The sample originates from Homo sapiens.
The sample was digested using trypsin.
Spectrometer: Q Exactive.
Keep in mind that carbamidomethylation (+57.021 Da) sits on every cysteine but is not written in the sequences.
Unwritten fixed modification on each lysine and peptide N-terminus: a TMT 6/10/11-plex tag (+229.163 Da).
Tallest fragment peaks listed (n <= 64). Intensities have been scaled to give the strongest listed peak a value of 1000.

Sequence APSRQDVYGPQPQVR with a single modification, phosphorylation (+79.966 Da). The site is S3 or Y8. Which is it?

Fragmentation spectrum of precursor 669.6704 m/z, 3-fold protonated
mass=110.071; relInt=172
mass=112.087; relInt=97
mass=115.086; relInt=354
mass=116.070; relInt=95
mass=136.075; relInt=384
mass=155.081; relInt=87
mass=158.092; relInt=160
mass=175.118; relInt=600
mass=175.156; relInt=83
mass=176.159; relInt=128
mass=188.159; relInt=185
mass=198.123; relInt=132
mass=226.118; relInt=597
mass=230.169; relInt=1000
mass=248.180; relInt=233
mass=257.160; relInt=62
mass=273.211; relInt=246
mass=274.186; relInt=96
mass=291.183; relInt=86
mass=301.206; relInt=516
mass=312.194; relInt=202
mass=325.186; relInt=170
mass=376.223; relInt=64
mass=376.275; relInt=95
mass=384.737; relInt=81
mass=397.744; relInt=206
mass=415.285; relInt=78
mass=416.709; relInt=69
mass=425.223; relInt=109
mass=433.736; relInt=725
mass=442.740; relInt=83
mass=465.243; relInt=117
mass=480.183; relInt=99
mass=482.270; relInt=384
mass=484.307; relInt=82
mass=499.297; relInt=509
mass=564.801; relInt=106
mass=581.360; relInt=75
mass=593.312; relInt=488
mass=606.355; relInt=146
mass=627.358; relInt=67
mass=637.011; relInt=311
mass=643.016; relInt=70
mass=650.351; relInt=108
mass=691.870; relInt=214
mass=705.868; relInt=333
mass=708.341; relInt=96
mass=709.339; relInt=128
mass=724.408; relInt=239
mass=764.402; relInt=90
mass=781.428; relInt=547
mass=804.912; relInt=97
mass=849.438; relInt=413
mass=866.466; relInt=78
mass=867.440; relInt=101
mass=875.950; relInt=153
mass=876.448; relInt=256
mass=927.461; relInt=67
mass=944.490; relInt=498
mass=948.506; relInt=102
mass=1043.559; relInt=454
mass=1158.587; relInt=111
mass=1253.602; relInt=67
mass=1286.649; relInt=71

The site is S3, and the peptide is written APS[+79.9663]RQDVYGPQPQVR. Judged by y8 at 944.490, y9 at 1043.559 and y10 at 1158.587, the fit is to S3 and not to Y8.

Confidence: confident
Fragment assignments: {"112.087": "imm. R-NH3", "136.075": "imm. Y", "155.081": "GP internal", "158.092": "y1-NH3", "175.118": "y1", "198.123": "PQ-CO internal", "226.118": "PQ internal", "230.169": "tag ion", "257.160": "y2-NH3", "273.211": "a1", "274.186": "y2", "301.206": "b1", "312.194": "b4-H3PO4++", "325.186": "PQV internal", "376.223": "b5-H3PO4++", "433.736": "b6-H3PO4++", "482.270": "y4-NH3", "499.297": "y4", "564.801": "b8-H3PO4++", "593.312": "b9-H3PO4++", "627.358": "y5", "637.011": "prec-H3PO4+++", "705.868": "b11-H3PO4++", "724.408": "y6", "764.402": "y7-NH3", "781.428": "y7", "804.912": "y14-H3PO4++", "866.466": "b6-H3PO4", "927.461": "y8-NH3", "944.490": "y8", "1043.559": "y9", "1158.587": "y10", "1286.649": "y11"}